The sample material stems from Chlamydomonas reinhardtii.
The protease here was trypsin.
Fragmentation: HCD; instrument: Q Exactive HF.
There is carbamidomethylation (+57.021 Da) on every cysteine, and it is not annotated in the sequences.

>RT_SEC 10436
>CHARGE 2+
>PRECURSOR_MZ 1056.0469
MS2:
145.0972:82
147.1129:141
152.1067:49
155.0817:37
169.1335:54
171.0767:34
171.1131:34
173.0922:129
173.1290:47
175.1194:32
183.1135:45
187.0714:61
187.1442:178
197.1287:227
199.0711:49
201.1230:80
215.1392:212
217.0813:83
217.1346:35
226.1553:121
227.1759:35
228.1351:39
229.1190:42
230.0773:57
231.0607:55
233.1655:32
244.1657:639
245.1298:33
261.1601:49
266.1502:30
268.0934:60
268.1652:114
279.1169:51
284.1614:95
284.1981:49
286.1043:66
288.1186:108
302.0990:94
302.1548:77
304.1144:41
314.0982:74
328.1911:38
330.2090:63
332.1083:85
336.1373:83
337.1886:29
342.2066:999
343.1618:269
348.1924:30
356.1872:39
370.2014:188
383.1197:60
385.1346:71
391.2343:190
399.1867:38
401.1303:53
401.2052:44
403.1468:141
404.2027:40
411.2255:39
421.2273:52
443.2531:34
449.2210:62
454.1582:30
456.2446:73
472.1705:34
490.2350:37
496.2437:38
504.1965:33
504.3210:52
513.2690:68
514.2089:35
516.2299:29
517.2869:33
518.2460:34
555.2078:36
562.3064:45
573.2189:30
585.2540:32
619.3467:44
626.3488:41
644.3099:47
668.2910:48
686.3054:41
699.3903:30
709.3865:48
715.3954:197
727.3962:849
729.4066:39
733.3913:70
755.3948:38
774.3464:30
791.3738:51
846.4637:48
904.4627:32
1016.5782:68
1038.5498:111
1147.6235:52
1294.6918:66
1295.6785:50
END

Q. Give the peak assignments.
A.
147.1129 y1
244.1657 y2
391.2343 y3
504.3210 y4
619.3467 y5
733.3913 y6
846.4637 y7
1016.5782 y9
1147.6235 y10
1294.6918 y11
215.1392 b2
401.2052 b4
516.2299 b5
226.1553 y2-H2O
904.4627 y16-H2O^2
197.1287 b2-H2O
268.1652 b3-H2O
686.3054 b7-H2O
187.1442 a2
284.1981 internal GLL
286.1043 internal DTS-H2O
288.1186 internal TAD
302.0990 internal ADD
302.1548 internal MGL
304.1144 internal DTS
314.0982 internal DDT-H2O
332.1083 internal DDT
336.1373 internal FMG
343.1618 internal LND
348.1924 internal SIF
403.1468 internal TADD
449.2210 internal IFMG
456.2446 internal LLND

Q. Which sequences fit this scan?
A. LTADDTSIFMGLLNDLFPK (0.99)

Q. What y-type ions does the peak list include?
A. y1, y2, y3, y4, y5, y6, y7, y9, y10 and y11.

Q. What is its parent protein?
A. Dynein beta chain, flagellar outer arm (ODA4, Q39565), residues 2131 to 2149 (shared; other genes: 1).

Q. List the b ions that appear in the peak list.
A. b2, b4 and b5.